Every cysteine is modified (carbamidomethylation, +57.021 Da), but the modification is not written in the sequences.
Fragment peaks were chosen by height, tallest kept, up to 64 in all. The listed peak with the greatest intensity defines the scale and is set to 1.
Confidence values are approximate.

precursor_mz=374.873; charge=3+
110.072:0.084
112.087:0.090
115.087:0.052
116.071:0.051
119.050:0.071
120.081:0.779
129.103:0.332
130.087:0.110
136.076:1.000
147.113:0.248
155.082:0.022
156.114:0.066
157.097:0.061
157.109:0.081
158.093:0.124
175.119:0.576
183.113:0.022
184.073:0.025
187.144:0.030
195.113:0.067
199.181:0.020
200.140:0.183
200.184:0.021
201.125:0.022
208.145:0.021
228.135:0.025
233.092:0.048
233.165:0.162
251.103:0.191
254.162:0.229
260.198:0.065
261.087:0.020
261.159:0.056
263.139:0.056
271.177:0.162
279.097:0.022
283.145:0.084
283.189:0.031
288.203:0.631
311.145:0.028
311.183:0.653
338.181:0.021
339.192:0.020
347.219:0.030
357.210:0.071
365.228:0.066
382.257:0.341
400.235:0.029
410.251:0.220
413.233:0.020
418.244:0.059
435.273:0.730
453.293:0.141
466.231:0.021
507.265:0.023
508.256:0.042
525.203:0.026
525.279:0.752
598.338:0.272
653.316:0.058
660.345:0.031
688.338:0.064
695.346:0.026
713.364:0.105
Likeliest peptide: RPGVDYFLR
Certainty: secure, 99%
PTMs: none; Chemical formula: C52H79N15O13; Backbone bonds with an ion: 7 of 8; Protein: Mitochondrial import inner membrane translocase subunit tim50 (tim50, Q874C1); Position in protein: 275-283; Species: Neurospora crassa; Measured neutral mass: 1121.597 Da
Assignments: 112.087 is imm. R-NH3, 120.081 is imm. F, 129.103 is int. GV-CO, 136.076 is imm. Y, 155.082 is int. PG, 157.097 is int. GV, 157.109 is y1-H2O, 158.093 is y1-NH3, 175.119 is y1, 233.165 is int. FL-CO, 251.103 is int. DY-CO, 254.162 is b2, 261.159 is int. FL, 263.139 is b5^2+, 271.177 is y2-NH3, 279.097 is int. DY, 283.189 is a3, 288.203 is y2, 311.183 is b3, 382.257 is a4, 410.251 is b4, 418.244 is y3-NH3, 435.273 is y3, 466.231 is b8-NH3^2+, 507.265 is b5-H2O, 508.256 is b5-NH3, 525.279 is b5, 598.338 is y4, 660.345 is a6, 688.338 is b6, 695.346 is y5-H2O, 713.364 is y5

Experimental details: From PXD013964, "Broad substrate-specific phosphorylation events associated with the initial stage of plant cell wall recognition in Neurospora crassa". The biological material was derived from Neurospora crassa. Experimental condition: strain: FGSC 2489; genotype: wild type; medium: Vogel's salts, pre-grown on 2% sucrose; treatment: D-xylose; dose: 2 mM; time: 2 minute. The digesting enzyme was trypsin. Which instrument? Q Exactive.